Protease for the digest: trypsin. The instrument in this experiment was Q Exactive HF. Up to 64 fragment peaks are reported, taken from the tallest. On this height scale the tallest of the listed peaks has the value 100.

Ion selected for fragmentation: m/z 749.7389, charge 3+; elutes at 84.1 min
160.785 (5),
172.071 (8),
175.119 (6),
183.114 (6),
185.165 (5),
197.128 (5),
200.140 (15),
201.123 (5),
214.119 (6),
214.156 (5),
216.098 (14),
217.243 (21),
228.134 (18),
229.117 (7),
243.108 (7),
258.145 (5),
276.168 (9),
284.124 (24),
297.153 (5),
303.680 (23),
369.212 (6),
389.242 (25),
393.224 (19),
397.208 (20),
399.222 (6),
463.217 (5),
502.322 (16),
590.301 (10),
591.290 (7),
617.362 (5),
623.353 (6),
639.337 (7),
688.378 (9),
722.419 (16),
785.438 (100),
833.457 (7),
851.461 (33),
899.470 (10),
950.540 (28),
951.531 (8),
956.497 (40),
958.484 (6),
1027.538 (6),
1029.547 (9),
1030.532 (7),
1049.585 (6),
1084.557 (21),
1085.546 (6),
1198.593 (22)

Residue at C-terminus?
Lysine, symbol K.

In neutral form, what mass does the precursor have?
Neutral mass: 2246.195 Da; formula: (m/z − 1.00728) × 3.

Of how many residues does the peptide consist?
The peptide has 21 residues.

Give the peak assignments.
172.071 → NG internal
201.123 → VE-CO internal
214.119 → VN internal
229.117 → VE internal
243.108 → NGA internal
258.145 → y2-H2O
276.168 → b2
284.124 → PGE internal
389.242 → y3
393.224 → y7²⁺
397.208 → PGEI internal
399.222 → AVEV internal
463.217 → YAVE internal
502.322 → y4
591.290 → y12-NH3²⁺
623.353 → b5
688.378 → y6
722.419 → b6
785.438 → y7
833.457 → b7-H2O
851.461 → b7
899.470 → y8
950.540 → b8
956.497 → y9
1027.538 → y10
1049.585 → b9
1084.557 → y11
1198.593 → y12

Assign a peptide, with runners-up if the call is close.
FKIYAVEVVNGAGNPGEIIEK, probability 99%

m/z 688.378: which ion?
Assignment for m/z 688.378: y6, i.e. the last 6 residues (GEIIEK), charge 1+.

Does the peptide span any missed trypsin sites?
1; cleavage was missed after K2.